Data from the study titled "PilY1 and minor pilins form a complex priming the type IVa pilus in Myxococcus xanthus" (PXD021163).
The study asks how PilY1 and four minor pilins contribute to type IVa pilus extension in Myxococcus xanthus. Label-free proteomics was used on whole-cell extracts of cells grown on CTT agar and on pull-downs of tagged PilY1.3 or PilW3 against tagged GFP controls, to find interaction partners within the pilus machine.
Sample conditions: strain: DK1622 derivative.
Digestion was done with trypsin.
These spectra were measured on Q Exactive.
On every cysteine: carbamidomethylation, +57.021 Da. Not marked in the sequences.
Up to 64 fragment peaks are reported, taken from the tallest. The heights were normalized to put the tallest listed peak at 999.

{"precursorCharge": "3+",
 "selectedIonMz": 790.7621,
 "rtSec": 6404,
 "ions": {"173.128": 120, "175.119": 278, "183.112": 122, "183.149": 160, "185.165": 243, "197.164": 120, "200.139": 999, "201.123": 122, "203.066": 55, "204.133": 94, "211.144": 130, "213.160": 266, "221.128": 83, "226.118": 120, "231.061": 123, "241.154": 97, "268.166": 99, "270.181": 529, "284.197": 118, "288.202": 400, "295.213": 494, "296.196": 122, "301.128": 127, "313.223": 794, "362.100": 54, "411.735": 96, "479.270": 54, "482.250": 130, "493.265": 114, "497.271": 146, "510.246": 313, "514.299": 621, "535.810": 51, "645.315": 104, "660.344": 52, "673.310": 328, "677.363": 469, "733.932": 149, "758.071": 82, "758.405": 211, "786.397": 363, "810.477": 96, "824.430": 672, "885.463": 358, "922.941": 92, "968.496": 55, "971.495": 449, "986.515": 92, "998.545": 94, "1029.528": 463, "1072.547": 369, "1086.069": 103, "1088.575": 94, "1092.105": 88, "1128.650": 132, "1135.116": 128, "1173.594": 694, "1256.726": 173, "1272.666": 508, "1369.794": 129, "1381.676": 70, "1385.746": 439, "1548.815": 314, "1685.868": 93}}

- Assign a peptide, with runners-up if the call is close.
  1. AKLPGAFHYLVTTFFYPELR (prob. 99%)

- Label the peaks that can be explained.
  VT-CO internal 173.128
y1 175.119
b2-NH3 183.112
LP-CO internal 183.149
LV-CO internal 185.165
b2 200.139
VT internal 201.123
LP internal 211.144
LV internal 213.160
PGA internal 226.118
LPG internal 268.166
y2 288.202
b3-H2O 295.213
b3-NH3 296.196
HY internal 301.128
b3 313.223
b8++ 411.735
b9++ 493.265
y4-NH3 497.271
PGAFH internal 510.246
y4 514.299
PGAFHY internal 673.310
y5 677.363
y6 824.430
b9-NH3 968.496
y7 971.495
y17++ 1029.528
y8 1072.547
y18++ 1086.069
y9 1173.594
y10 1272.666
y11 1385.746
y12 1548.815
y13 1685.868

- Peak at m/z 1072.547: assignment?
  Ion y8 is the peak at m/z 1072.547: the last 8 residues (TFFYPELR), charge 1+.

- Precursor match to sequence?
  Error +3.1 ppm vs. calculated m/z 790.7597.

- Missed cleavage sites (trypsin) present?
  The missed-cleavage count is 1, with no cut after K2.